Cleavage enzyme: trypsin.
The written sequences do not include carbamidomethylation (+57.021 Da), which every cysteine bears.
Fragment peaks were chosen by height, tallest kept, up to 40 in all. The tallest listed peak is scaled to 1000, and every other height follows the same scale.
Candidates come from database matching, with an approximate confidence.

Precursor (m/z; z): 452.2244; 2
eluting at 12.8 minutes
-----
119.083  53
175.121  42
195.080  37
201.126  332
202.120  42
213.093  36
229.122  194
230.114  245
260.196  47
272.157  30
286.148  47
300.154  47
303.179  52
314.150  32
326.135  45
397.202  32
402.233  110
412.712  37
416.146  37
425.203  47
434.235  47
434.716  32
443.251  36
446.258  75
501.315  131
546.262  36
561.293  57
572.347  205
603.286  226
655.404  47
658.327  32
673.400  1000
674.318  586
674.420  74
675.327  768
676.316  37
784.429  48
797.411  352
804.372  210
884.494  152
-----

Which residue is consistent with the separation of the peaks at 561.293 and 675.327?
The gap amounts to 114.034; the matching residue is asparagine (N) at residue mass 114.043.

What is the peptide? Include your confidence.
- VENDGELK (near certain)

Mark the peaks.
201.126 -> a2, 229.122 -> b2, 260.196 -> y2, 300.154 -> internal GEL, 326.135 -> b3-NH3, 446.258 -> y4, 561.293 -> y5, 675.327 -> y6, 804.372 -> y7